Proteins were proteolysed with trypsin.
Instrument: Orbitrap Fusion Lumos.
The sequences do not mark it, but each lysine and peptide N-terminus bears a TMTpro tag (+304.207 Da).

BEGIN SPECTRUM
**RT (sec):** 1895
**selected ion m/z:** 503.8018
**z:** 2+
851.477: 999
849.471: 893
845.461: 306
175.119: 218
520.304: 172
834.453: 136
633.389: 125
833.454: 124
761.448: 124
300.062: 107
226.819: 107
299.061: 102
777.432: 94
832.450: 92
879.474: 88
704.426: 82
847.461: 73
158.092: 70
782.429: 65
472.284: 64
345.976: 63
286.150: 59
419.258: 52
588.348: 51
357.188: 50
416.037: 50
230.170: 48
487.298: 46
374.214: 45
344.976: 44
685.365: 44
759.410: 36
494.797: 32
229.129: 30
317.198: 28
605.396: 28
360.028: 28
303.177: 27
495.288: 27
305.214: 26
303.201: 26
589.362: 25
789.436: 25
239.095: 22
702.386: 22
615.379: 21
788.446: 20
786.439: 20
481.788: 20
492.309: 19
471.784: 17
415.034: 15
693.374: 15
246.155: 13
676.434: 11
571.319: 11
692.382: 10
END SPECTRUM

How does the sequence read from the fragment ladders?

Precursor (2+) at m/z 503.8018: neutral mass 1005.589 Da.

y series (read from the C-terminus; start 19.018, water plus a proton):
y1 175.119: +156.101 = R
y2 246.155: +71.036 = A
y3 303.177: +57.022 = G
y4 374.214: +71.037 = A
y5 487.298: +113.084 = L/I
y6 588.348: +101.050 = T
From the last y ion to the whole peptide (MH+): 418.25 = N with the terminal +304.21

Beginning at a proton (1.007), read the b ions from the N-terminus:
b1 419.258: +418.251 = N with the terminal +304.21
b2 520.304: +101.046 = T
b3 633.389: +113.085 = L/I
b4 704.426: +71.037 = A
b5 761.448: +57.022 = G
Beyond the last b ion, up to the whole peptide (MH+, less water): 227.14 = tentatively A + R, or L/I + N, or Q + V, order unknown

The match is NTLAGAR (calculated mass 1005.589 Da). These steps cannot tell L from I.

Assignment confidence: 99%
Peak labels: 175.12 = y(1), 246.16 = y(2), 303.18 = y(3), 374.21 = y(4), 487.30 = y(5), 588.35 = y(6), 419.26 = b(1), 520.30 = b(2), 633.39 = b(3), 704.43 = b(4), 761.45 = b(5), 158.09 = y(1)-NH3, 229.13 = y(2)-NH3, 286.15 = y(3)-NH3, 357.19 = y(4)-NH3, 571.32 = y(6)-NH3, 615.38 = b(3)-H2O, 492.31 = a(2), 605.40 = a(3), 676.43 = a(4), 494.80 = parent-H2O^2, 495.29 = parent-NH3^2, 305.21 = tag ion